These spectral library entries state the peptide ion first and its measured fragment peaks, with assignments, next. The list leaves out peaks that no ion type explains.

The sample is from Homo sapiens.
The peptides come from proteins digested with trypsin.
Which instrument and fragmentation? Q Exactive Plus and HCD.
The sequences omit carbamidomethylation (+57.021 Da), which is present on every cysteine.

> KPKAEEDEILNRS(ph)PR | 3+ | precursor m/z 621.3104
101.108	2	a1
102.055	15	imm E
112.087	7	imm R-NH3
175.119	25	y1
200.138	3	int. KA
209.128	4	b2-NH3
226.155	33	b2
228.134	3	int. LN
245.077	3	int. ED
255.145	3	y2-NH3
272.172	100	y2
419.255	3	y7-H3PO4^2+
483.775	10	y8-H3PO4^2+
512.258	2	b9-NH3^2+
532.768	3	y8^2+
541.290	3	y9-H3PO4^2+
578.612	12	y14^3+
588.654	58	prec-H3PO4^3+
605.810	3	y10-H3PO4^2+
615.310	4	prec-H2O^3+
615.636	9	prec-NH3^3+
705.851	29	y12-H3PO4^2+
746.892	40	b13-H3PO4^2+
754.839	8	y12^2+
769.901	24	y13-H3PO4^2+
810.381	3	y13-NH3^2+
818.426	57	y14-H3PO4^2+
867.410	10	y14^2+
927.439	3	b8
How sure: 0.99

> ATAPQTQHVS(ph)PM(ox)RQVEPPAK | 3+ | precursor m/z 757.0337
101.071	4	imm Q
110.072	4	imm H
129.102	23	y1-H2O
130.086	13	y1-NH3
141.102	5	int. AP-CO
145.097	18	a2
147.113	20	y1
155.081	72	b2-H2O
169.097	6	int. AP
173.092	23	b2
226.118	75	b3-H2O
266.150	11	int. PPA
315.202	16	y3
327.165	7	int. PQT
394.244	16	y4-H2O
412.255	100	y4
455.224	5	int. PQTQ
523.287	4	y5-H2O
541.297	5	y5
552.812	19	y10-CH4SO^2+
584.811	36	y10^2+
592.283	5	int. PQTQH
619.326	7	y11-H3PO4^2+
668.312	4	y11^2+
668.858	11	y12-H3PO4^2+
675.991	50	y17^3+
691.348	5	int. PQTQHV
699.669	15	y18^3+
724.368	13	prec-H3PO4^3+
737.391	8	y13-H3PO4^2+
786.369	6	y13^2+
801.407	5	y14-H3PO4^2+
851.940	20	y15-H3PO4^2+
868.930	10	y15-CH4SO^2+
880.428	6	b16-H3PO4^2+
891.915	4	y15-H2O^2+
900.925	16	y15^2+
915.958	6	y16-H3PO4^2+
929.412	4	b16^2+
964.493	28	y17-H3PO4^2+
981.488	8	y17-CH4SO^2+
1000.015	7	y18-H3PO4^2+
1003.493	7	b10-H3PO4
1004.475	4	y17-H2O^2+
1013.484	14	y17^2+
How sure: 0.99